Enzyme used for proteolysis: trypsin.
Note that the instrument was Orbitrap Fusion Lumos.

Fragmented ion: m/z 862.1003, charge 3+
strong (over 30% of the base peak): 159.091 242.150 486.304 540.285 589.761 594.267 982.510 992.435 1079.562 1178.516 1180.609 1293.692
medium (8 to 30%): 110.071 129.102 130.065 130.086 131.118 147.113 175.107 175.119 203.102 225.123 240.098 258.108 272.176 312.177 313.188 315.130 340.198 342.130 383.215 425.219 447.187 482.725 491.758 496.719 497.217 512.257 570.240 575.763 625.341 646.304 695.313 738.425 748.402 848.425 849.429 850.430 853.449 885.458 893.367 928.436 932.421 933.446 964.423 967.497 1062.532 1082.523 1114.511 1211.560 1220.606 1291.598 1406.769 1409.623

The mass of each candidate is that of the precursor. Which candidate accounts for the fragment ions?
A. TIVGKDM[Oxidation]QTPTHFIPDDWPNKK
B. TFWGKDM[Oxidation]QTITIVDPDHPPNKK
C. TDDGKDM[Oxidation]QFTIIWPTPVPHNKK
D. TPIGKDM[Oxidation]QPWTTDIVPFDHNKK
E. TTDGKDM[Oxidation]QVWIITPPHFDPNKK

E fits best.

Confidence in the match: high, 99%
Peaks accounted for: imm(H) = 110.071 | y1-H2O = 129.102 | y1-NH3 = 130.086 | y1 = 147.113 | imm(W) = 159.091 | a2 = 175.107 | b2 = 203.102 | int PNK = 340.198 | b8²⁺ = 447.187 | y4 = 486.304 | y8²⁺ = 491.758 | b9²⁺ = 496.719 | int PHFD = 497.217 | y9²⁺ = 540.285 | b10²⁺ = 589.761 | int PPHFD = 594.267 | b11²⁺ = 646.304 | y6 = 748.402 | y7 = 885.458 | b8 = 893.367 | b9-CH4SO = 928.436 | y8 = 982.510 | b9 = 992.435 | y9-NH3 = 1062.532 | y9 = 1079.562 | b10-CH4SO = 1114.511 | b10 = 1178.516 | y10 = 1180.609 | b11 = 1291.598 | y11 = 1293.692 | y12 = 1406.769